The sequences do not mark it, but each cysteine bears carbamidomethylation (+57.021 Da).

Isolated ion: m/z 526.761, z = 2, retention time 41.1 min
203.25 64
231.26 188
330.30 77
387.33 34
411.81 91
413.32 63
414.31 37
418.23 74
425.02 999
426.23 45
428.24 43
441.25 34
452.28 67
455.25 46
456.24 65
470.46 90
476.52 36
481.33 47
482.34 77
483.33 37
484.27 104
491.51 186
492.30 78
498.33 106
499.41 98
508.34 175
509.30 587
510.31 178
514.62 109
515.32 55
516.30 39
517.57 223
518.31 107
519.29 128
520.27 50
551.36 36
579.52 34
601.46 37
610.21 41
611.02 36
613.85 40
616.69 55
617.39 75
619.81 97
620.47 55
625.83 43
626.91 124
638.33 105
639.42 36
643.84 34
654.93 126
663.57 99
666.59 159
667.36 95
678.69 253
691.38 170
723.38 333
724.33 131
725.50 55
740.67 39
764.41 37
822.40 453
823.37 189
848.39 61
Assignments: 418.23 y(3), 519.29 y(4), 723.38 y(6), 822.40 y(7), 411.81 y(7)(2+), 231.26 b(2), 330.30 b(3), 387.33 b(4), 617.39 b(6)-H2O, 517.57 parent-H2O(2+), 520.27 y(4)+i, 724.33 y(6)+i, 823.37 y(7)+i
Sequence: TEVGFTGWR 99%
Formula: C48H69N13O14; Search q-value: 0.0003; Protein match: Alpha-amylase (CHLRE_08g384750v5, A0A2K3DIB0); Location: 261-269; Species: Chlamydomonas reinhardtii

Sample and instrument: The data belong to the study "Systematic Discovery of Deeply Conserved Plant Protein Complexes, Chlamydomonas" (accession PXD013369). Organism: Chlamydomonas reinhardtii. Conditions of this sample: run type: fraction series; material: whole cells; fraction: 50. Protein cleavage by trypsin. Fragmentation | CID. Fragment masses are of low resolution, good to about 0.5 m/z.